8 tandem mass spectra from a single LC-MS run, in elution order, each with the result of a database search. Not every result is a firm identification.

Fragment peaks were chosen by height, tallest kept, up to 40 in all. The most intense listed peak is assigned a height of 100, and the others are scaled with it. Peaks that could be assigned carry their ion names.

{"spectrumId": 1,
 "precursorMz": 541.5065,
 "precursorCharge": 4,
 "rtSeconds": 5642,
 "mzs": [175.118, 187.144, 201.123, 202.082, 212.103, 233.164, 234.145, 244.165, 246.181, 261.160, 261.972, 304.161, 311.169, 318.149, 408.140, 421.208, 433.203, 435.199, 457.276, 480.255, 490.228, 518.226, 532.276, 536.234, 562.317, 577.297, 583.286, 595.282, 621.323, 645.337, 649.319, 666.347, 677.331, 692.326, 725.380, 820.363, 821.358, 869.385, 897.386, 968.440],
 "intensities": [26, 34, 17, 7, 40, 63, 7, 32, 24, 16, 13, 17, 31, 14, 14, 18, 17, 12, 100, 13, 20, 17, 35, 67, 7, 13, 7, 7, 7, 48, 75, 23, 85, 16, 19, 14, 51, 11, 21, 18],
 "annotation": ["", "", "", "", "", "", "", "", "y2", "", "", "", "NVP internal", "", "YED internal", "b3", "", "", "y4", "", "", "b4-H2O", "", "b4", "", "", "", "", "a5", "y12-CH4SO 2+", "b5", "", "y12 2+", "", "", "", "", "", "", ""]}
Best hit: KYEDIC(+57.02)PSTHNM(+15.99)NVPNVK with an M+1 precursor
Est. probability: 0.90
Mods: carbamidomethylation on C6 and oxidation on M12
Chemical formula: C91H144N26O31S2
Monoisotopic mass: 2160.9932 Da
Backbone bonds with an ion: 6 of 17
From protein: Eukaryotic translation initiation factor 5A (TRIADDRAFT_27257, B3RZU6)

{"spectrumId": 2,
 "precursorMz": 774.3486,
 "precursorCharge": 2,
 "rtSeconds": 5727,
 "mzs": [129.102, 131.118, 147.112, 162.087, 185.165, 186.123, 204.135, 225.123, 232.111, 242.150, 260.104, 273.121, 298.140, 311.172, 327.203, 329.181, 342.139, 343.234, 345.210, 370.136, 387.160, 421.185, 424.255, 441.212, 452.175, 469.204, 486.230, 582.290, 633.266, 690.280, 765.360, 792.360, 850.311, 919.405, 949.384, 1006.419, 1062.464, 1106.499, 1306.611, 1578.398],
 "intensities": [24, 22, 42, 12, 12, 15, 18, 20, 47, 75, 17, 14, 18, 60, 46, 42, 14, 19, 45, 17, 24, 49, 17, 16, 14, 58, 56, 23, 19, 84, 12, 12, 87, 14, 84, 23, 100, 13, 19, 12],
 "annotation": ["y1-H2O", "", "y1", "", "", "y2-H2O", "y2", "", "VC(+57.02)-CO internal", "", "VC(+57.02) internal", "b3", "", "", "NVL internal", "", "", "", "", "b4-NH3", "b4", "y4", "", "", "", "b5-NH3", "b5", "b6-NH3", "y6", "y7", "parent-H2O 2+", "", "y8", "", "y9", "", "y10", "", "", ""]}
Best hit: SGQNVLVC(+57.02)GPN(+0.98)GC(+57.02)GK
Est. probability: 0.98
Mods: carbamidomethylation on C8, deamidation on N11 and carbamidomethylation on C13
Chemical formula: C61H102N20O23S2
Monoisotopic mass: 1546.6868 Da
Backbone bonds with an ion: 10 of 14
From protein: ABC transporter domain-containing protein (TRIADDRAFT_54985, B3RQH0)

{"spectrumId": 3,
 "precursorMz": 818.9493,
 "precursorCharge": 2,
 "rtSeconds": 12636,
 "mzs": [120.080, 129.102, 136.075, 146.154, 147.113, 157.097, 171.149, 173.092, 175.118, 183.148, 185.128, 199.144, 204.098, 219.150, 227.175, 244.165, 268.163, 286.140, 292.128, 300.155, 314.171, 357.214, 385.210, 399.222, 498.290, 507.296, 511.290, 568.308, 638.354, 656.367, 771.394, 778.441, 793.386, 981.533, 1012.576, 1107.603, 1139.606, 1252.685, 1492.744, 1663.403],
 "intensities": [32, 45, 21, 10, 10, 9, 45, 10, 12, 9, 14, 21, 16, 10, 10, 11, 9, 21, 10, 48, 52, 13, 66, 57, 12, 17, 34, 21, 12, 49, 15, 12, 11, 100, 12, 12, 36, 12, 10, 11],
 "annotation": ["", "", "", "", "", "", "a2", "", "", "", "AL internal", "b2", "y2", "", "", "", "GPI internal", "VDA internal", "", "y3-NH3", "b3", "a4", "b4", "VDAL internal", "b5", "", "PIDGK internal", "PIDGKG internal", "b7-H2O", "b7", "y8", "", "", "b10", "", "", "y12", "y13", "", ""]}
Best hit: VVDALGTPIDGKGPINA
Est. probability: 0.99
Mods: none
Chemical formula: C72H121N19O24
Monoisotopic mass: 1635.8832 Da
Backbone bonds with an ion: 8 of 16
From protein: ATP synthase subunit alpha (TRIADDRAFT_63713, B3RR48)

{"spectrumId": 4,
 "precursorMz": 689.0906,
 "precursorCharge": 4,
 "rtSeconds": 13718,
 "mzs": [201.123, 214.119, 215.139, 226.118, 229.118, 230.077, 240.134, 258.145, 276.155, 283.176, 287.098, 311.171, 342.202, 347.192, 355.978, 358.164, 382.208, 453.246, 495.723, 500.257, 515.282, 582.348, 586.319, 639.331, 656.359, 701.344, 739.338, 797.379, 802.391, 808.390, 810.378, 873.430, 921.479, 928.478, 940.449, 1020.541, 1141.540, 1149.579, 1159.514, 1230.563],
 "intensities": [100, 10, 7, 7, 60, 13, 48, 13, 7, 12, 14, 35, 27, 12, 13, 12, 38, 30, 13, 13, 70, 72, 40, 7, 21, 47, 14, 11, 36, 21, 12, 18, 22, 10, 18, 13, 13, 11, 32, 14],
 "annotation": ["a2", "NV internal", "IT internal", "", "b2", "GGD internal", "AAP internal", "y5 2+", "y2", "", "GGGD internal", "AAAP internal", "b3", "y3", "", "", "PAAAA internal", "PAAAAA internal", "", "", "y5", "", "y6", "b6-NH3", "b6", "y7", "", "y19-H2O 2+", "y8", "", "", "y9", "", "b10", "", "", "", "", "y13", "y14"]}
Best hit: DLITNVGSGAAAAPAAAAAGGGDATDAPAAEK with an M+1 precursor
Est. probability: 0.90
Mods: none
Chemical formula: C114H186N34O45
Monoisotopic mass: 2751.3311 Da
Backbone bonds with an ion: 13 of 31
From protein: Large ribosomal subunit protein P1 (TRIADDRAFT_63121, B3S1Z8)

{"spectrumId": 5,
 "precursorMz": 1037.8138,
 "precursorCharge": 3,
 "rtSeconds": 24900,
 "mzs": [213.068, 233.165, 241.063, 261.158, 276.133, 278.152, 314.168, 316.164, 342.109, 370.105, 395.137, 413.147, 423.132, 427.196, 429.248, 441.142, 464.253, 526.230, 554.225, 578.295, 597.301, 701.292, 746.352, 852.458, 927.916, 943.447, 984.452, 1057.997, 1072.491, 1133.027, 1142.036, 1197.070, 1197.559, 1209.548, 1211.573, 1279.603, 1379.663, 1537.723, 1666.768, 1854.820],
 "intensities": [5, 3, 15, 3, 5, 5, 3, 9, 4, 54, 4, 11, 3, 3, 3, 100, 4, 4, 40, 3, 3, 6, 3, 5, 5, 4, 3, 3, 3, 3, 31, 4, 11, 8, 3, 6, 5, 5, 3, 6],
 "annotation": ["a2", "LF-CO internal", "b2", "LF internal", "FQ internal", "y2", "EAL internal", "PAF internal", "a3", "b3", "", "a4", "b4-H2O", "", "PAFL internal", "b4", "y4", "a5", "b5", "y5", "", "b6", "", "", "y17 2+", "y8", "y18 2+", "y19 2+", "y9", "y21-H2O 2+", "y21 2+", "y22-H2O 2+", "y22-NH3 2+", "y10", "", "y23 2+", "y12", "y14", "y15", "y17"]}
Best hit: C(+39.99)PEALFQPAFLGMESAGIHETTYNSVMK
Est. probability: 0.75

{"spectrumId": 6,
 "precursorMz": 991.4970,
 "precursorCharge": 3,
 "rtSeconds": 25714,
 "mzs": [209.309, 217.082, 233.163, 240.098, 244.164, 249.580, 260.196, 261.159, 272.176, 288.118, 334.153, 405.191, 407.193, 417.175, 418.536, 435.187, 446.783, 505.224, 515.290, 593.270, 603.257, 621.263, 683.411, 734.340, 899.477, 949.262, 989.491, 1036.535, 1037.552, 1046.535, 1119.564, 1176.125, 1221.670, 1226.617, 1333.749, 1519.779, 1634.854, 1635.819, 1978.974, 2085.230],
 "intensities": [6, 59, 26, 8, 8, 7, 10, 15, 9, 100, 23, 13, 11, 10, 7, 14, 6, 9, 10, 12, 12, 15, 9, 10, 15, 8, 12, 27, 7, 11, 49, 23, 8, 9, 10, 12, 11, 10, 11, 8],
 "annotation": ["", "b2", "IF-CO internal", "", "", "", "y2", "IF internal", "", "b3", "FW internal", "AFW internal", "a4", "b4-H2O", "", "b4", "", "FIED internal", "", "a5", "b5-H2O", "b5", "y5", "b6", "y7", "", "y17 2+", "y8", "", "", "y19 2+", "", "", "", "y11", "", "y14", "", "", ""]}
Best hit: SEAFWIFIEDVDGEALLHSEYFLLK with an M+1 precursor
Est. probability: 0.99
Mods: none
Chemical formula: C142H203N29O41
Monoisotopic mass: 2970.4691 Da
Backbone bonds with an ion: 12 of 24
From protein: U5 small nuclear ribonucleoprotein 200 kDa helicase (TRIADDRAFT_51100, B3SBW2)

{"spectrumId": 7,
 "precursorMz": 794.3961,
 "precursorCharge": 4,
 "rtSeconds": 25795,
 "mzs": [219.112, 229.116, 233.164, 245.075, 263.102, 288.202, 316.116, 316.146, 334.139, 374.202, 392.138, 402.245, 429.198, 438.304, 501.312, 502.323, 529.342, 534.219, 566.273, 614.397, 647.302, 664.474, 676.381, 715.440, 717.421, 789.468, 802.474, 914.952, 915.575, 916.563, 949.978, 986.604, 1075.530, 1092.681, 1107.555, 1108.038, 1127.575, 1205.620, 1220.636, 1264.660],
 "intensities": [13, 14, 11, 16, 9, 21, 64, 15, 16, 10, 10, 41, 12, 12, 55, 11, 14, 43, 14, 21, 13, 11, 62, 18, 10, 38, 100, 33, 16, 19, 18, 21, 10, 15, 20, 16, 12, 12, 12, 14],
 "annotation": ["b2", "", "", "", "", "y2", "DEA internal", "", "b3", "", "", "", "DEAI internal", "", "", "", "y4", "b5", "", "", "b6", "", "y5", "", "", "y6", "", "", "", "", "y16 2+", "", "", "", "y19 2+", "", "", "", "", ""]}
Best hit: AFDEAIAELDSLAEDSYKDSTLIM(+15.99)QLLR with an M+1 precursor
Est. probability: 0.90
Mods: oxidation on M24
Chemical formula: C138H221N33O50S
Monoisotopic mass: 3172.5486 Da
Backbone bonds with an ion: 10 of 27
From protein: 14-3-3 protein epsilon (TRIADDRAFT_63383, B3S6H3)

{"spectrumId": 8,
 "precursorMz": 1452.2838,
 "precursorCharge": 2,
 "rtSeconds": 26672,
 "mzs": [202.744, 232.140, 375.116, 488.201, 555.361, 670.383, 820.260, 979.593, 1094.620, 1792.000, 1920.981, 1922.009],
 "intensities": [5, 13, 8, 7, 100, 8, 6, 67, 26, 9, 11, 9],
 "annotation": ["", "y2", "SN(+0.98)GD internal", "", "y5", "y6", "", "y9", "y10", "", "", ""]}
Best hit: AVSN(+0.98)GDIVLIENLDEIIDPVLDPLLGR
Est. probability: 0.40
Competing matches: AVSNGDIVLIEN(+0.98)LDEIIDPVLDPLLGR (prob. 0.20)

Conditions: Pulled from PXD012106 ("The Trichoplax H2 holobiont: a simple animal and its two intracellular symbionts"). The biological source of the sample is Trichoplax sp. H2. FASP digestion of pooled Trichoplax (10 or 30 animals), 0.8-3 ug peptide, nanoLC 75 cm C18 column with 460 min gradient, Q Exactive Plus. Sample conditions: material: whole animals. The enzyme used for digestion was trypsin. Fragmentation mode: HCD.